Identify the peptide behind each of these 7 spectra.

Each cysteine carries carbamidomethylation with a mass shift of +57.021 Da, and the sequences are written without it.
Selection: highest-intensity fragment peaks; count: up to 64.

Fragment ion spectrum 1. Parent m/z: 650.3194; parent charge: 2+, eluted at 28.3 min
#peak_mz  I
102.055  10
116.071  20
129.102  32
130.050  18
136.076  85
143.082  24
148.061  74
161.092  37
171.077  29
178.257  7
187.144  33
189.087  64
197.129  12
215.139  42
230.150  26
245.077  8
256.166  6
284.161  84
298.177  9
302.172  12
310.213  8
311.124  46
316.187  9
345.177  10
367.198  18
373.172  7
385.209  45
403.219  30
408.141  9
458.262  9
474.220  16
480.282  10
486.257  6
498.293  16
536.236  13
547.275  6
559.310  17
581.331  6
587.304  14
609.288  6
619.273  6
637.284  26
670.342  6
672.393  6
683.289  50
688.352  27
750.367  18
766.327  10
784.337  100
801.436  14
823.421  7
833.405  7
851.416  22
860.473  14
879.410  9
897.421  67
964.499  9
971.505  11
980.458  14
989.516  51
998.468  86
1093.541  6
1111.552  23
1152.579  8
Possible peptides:
- STLTLTKDEYE, 0.99
Molecular formula: C56H90N12O23
Monoisotopic mass: 1298.6242 Da
Share of listed intensity explained: 79%
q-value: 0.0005
Ion assignments:
ion	m/z
y6+	784.34
y8+	998.47
imm(Y)	136.08
b3-H2O+	284.16
y1+	148.06
y7+	897.42
b2+	189.09
b9+	989.52
y5+	683.29
y2+	311.12
b4-H2O+	385.21
internal TL	215.14
a2+	161.09
internal TL-CO	187.14
b4+	403.22
b2-H2O+	171.08
internal TK	230.15
y9+	1111.55
y1-H2O+	130.05
b5-H2O+	498.29
internal TKDE	474.22
y8-H2O+	980.46
b8+	860.47
internal KDEY	536.24
internal TL-H2O	197.13
b3+	302.17
b9-H2O+	971.51
imm(E)	102.06
y6-H2O+	766.33
internal TKD	345.18
internal LTKD	458.26
y7-H2O+	879.41
internal TLT-H2O	298.18
internal TLT	316.19
internal DEY	408.14
b10+	1152.58
internal DE	245.08
internal KDE	373.17
y9-H2O++	547.28
y9-H2O+	1093.54
b9-H2O++	486.26

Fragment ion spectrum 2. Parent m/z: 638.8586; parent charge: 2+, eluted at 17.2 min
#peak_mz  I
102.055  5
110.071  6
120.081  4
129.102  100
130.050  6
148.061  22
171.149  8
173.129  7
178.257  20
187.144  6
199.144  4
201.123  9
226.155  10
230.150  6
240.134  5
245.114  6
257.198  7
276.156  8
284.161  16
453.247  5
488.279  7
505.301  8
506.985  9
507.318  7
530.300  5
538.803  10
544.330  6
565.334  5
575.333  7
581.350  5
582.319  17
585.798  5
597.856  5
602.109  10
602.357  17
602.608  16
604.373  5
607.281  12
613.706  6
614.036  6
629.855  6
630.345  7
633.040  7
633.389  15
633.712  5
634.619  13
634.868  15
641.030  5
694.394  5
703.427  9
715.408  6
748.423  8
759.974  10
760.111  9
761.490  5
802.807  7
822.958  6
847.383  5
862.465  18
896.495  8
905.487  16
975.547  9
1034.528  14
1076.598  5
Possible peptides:
- ISTLNSGKKSLE, 0.99
Molecular formula: C54H97N15O20
Monoisotopic mass: 1275.7034 Da
Share of listed intensity explained: 25%
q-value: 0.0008
Source protein: Dolichyl-diphosphooligosaccharide--protein glycosyltransferase subunit 1 (RPN1, P04843)
Ion assignments:
ion	m/z
y1+	148.06
y8+	862.47
y11++	582.32
b3-H2O+	284.16
y10++	538.80
y9+	975.55
b2+	201.12
y7+	748.42
parent-NH3++	630.35
a2+	173.13
y9++	488.28
parent-H2O++	629.86
y1-H2O+	130.05
y5+	604.37
y10+	1076.60
b11++	565.33
imm(E)	102.06

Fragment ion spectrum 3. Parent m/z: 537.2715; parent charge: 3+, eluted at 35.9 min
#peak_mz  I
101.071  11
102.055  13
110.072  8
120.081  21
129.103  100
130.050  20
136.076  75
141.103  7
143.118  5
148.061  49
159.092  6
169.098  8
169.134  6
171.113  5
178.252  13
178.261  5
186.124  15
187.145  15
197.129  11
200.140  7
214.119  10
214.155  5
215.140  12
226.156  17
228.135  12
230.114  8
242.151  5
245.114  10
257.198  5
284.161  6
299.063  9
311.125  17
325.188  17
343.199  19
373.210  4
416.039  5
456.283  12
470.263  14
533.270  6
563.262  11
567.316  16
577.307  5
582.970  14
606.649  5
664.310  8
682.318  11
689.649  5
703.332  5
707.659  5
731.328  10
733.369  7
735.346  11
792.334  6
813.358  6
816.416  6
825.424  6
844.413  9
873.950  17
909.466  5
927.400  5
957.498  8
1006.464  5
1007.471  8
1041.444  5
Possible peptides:
- LTQLLNNMRSQYE, 0.99
Molecular formula: C68H112N20O23S
Monoisotopic mass: 1608.7930 Da
Share of listed intensity explained: 39%
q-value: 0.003
Source protein: Keratin, type I cytoskeletal 10 (KRT10, P13645)
Ion assignments:
ion	m/z
imm(Y)	136.08
y1+	148.06
y1-H2O+	130.05
b3+	343.20
b3-H2O+	325.19
y2+	311.13
a2+	187.15
imm(E)	102.06
b2+	215.14
b4+	456.28
b2-H2O+	197.13
y5+	682.32
imm(Q)	101.07
y5-H2O+	664.31
y6+	813.36
y7+	927.40
y8+	1041.44
b10-H2O++	577.31

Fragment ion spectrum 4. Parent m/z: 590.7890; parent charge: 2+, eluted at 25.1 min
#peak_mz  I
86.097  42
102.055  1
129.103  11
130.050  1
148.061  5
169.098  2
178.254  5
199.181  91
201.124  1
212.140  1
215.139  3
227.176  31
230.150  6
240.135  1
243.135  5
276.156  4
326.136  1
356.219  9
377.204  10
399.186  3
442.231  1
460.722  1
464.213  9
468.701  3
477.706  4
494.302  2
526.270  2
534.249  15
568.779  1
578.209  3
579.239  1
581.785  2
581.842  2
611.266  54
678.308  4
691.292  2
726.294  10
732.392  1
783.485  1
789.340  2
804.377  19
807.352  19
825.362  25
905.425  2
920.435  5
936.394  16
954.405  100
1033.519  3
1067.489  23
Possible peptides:
- IIEVDPDTKE plus a sodium ion in place of a proton (+21.982 Da), site not determined, 0.90
Source protein: Small ribosomal subunit protein eS17 (RPS17, P08708)
Ion assignments:
ion	m/z
y8+	954.41
a2+	199.18
y5+	611.27
imm(L/I)	86.10
b2+	227.18
y7+	825.36
y9+	1067.49
b7+	804.38
y7-H2O+	807.35
y8-H2O+	936.39
y9++	534.25
y6+	726.29
y3+	377.20
b3+	356.22
internal PD(na)TK	464.21
internal TK	230.15
y1+	148.06
internal IE	243.14
y8++	477.71
y2+	276.16
b9+	1033.52
y8-H2O++	468.70
internal IE-CO	215.14
parent-H2O++	581.79
b8+	905.43
y1-H2O+	130.05
imm(E)	102.06
internal TK-H2O	212.14

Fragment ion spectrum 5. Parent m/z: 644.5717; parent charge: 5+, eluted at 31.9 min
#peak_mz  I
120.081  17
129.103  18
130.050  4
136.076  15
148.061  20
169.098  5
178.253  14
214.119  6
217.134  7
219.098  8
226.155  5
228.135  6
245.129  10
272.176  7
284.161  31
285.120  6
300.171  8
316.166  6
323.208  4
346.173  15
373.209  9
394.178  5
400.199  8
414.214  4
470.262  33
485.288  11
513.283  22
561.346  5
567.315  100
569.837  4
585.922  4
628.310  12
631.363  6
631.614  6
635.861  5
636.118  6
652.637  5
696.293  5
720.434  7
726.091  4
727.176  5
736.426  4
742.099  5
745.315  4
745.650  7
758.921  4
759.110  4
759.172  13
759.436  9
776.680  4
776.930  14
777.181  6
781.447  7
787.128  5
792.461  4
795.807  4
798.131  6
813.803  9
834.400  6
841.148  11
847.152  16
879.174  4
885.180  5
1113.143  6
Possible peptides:
- FPAPIEKTISKTKGRPKAPQVYTIPPPKE, 0.90
Molecular formula: C150H244N38O40
Monoisotopic mass: 3217.8227 Da
Share of listed intensity explained: 51%
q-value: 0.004
Ion assignments:
ion	m/z
y5+	567.32
y4+	470.26
y5++	284.16
y9-H2O++	513.28
y1+	148.06
imm(F)	120.08
b23+++	847.15
imm(Y)	136.08
b2+	245.13
y3+	373.21
y7+	781.45
a2+	217.13
internal QV	228.14
b3+	316.17
internal PK	226.16
internal PA	169.10
internal PPK	323.21
y1-H2O+	130.05
b21+++	759.11
b20+++	726.09

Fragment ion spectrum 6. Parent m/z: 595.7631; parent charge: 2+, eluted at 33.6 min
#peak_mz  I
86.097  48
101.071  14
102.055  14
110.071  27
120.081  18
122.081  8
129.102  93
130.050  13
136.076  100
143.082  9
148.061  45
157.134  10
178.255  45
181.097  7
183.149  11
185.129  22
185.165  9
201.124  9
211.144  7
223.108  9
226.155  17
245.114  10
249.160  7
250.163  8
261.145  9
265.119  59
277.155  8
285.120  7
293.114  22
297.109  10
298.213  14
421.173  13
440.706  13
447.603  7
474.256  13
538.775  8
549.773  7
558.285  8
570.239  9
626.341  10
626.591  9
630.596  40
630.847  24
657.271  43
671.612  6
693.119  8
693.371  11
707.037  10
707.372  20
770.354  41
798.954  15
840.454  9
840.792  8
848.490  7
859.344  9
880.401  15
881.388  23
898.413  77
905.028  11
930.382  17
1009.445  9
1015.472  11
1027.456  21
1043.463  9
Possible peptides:
- YEQLSSEALE plus a sodium ion in place of a proton (+21.982 Da), site not determined, 0.90
Ion assignments:
ion	m/z
imm(Y)	136.08
y8+	898.41
a2+	265.12
imm(L/I)	86.10
y1+	148.06
y6+	657.27
y7+	770.35
y8-NH3+	881.39
b2+	293.11
internal AL	185.13
y9+	1027.46
b8+	930.38
y8-H2O+	880.40
imm(Q)	101.07
imm(E)	102.06
y1-H2O+	130.05
b3+	421.17
a9+	1015.47
internal AL-CO	157.13
internal LS	201.12
y9-H2O+	1009.45
b9+	1043.46
b7+	859.34
y5+	570.24
y2+	261.15

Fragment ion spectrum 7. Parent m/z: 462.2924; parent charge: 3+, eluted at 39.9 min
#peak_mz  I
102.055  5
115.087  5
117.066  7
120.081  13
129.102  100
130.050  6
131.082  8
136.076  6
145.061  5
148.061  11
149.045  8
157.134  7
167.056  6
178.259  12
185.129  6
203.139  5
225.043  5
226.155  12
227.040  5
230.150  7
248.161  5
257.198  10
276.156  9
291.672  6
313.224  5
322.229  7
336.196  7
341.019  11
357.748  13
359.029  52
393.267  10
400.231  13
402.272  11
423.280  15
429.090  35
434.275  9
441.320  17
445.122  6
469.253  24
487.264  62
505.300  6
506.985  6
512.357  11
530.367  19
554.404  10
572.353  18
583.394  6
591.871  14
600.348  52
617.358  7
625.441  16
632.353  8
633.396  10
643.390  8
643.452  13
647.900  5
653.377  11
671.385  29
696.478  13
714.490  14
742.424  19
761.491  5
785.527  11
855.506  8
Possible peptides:
- RSGVSLAALKKALA, 0.99
Molecular formula: C61H113N19O17
Monoisotopic mass: 1383.8562 Da
Share of listed intensity explained: 45%
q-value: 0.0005
Ion assignments:
ion	m/z
b5+	487.26
b6+	600.35
b7+	671.39
b5-H2O+	469.25
b8+	742.42
y5+	530.37
a6+	572.35
internal ALKK	441.32
y7+	714.49
b12++	591.87
b4+	400.23
y7++	357.75
y6+	643.45
y4+	402.27
y8+	785.53
b7-H2O+	653.38
y8++	393.27
a7+	643.39
b9+	855.51
b7++	336.20
y6++	322.23
b6-H2O++	291.67
y2-H2O+	185.13
internal ALK	313.22
y2+	203.14

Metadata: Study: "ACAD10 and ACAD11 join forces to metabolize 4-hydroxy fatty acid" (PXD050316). The sample material stems from Homo sapiens. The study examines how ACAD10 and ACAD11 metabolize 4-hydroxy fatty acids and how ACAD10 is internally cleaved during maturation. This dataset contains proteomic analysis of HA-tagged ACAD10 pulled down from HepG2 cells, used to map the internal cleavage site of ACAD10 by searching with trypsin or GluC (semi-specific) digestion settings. HA/SBP-tagged ACAD10 affinity-purified from HepG2 lysate with anti-HA or streptavidin beads; S-Trap digestion with trypsin/LysC; nano-LC reversed-phase C18 gradient; Orbitrap Fusion Lumos DDA with HCD, Orbitrap MS1/MS2; Proteome Discoverer Sequest search. Conditions of this sample: material: cell lysate affinity pull-down; extract: anti-HA pull-down. Cleavage enzyme: Glu-C. Mass spectrometer: Orbitrap Fusion Lumos. Fragmentation method: HCD.